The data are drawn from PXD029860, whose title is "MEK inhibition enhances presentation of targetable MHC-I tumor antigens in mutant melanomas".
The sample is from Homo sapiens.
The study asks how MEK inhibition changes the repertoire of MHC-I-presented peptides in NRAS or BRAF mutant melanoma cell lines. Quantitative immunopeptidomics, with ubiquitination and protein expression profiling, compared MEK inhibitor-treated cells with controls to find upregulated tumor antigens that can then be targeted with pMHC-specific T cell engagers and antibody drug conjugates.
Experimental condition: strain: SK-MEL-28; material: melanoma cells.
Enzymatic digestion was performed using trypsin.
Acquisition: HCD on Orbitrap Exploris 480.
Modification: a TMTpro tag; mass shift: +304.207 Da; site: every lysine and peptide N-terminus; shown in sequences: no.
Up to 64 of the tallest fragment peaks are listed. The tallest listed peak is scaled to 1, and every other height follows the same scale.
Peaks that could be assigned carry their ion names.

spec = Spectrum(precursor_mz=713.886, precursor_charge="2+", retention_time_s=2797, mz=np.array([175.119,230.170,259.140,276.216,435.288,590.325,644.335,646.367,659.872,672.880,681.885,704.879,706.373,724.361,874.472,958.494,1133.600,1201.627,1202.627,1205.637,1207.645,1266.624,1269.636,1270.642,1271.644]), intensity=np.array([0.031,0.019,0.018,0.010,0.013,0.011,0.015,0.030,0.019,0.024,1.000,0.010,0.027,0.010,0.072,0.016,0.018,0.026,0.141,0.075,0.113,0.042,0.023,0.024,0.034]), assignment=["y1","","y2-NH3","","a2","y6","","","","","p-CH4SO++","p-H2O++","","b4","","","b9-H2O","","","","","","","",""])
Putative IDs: {"GTM[+15.9949]NLGGSLTR": "85%", "another sequence or form": "15%"}
Modified residues: oxidation on M3
Elemental formula: C52[13C]7H104N16[15N]2O20S
Share of listed intensity explained: 61%
Cleavages seen: 3 of 10
Precursor neutral mass: 1425.757 Da